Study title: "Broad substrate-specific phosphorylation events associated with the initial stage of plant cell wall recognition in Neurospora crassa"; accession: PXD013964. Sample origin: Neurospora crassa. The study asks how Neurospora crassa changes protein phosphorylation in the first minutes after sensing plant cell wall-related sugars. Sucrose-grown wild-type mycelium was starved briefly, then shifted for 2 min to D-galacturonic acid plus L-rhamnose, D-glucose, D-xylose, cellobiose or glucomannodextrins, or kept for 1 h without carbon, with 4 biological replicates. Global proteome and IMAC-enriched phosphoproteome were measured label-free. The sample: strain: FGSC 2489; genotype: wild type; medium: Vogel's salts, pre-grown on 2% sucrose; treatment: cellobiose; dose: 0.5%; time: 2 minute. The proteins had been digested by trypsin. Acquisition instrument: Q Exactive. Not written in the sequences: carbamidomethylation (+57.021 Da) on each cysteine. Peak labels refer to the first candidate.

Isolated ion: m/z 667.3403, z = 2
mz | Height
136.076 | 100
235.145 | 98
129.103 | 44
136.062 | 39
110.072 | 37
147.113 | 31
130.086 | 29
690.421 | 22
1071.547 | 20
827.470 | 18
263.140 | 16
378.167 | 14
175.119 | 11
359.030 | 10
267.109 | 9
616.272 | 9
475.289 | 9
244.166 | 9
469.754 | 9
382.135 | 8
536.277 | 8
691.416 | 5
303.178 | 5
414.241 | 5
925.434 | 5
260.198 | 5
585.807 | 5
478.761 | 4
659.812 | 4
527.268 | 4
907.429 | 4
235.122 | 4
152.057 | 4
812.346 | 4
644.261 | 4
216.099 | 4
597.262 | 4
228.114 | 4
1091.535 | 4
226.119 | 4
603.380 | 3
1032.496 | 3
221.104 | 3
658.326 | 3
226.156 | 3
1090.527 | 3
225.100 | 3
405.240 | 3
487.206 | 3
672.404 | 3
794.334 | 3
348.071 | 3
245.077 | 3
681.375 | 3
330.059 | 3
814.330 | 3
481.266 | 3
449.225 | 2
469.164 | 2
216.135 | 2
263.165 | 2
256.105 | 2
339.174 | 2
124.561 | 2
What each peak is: H immonium 110.072, y1-H2O 129.103, y1-NH3 130.086, Y immonium 136.076, y1 147.113, NT internal 216.099, SK internal 216.135, HS internal 225.100, a2 235.145, DE internal 245.077, y2 260.198, b2 263.140, EH internal 267.109, b3 378.167, DEH internal 382.135, y7-H2O++ 405.240, y7++ 414.241, y8-H2O++ 469.754, y4 475.289, y8++ 478.761, y9-H2O++ 527.268, y9++ 536.277, y10++ 585.807, y5 603.380, a5 616.272, b5 644.261, y6-H2O 672.404, y6 690.421, y7 827.470, y9 1071.547
Top hit: YVDEHSKNTLK
Estimated probability: 0.99
Modified residues: none
Formula: C58H92N16O20
Theoretical neutral mass: 1332.6674 Da
Mass error: -1.0 ppm
Intensity explained: 76%
Bonds covered: 9 of 10
From protein: Small ribosomal subunit protein uS9 (rps-16, Q7SFJ9)
Position in protein: 95-105
Species: Neurospora crassa
Order not fixed by the main ion series: N8-T9